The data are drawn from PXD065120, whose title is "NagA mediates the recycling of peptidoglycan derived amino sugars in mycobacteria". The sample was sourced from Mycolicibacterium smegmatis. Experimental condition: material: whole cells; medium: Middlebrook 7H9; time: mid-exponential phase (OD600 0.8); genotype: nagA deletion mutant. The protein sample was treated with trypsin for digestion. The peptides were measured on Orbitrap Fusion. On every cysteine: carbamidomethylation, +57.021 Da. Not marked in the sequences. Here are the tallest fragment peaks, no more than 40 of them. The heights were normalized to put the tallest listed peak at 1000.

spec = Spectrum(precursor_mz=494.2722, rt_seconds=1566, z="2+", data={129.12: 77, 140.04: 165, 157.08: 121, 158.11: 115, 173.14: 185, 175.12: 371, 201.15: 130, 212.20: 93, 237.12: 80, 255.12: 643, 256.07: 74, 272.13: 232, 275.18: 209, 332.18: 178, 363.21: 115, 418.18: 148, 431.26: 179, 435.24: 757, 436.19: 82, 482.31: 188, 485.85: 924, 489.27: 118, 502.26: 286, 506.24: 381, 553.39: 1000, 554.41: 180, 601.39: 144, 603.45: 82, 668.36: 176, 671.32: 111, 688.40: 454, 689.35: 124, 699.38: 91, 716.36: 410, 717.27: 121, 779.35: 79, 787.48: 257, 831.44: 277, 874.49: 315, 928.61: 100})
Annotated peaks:
m/z 175.12: y1+ +R
m/z 482.31: y4+ +PIP
m/z 668.36: y6+ +DA
m/z 831.44: y7+ +Y
m/z 506.24: b4+
m/z 716.36: b6+ +PI
m/z 418.18: b3-NH3+
m/z 129.12: a1+
Candidates:
1) RYDAPIPR | 99%
Formula: C44H70N14O12; Calculated monoisotopic mass: 986.5298 Da; Precursor mass error: +0.1 ppm; Intensity explained: 21%; Backbone bonds with an ion: 5 of 7; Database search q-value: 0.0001; Order not fixed by the main ion series: D3-A4, P5-I6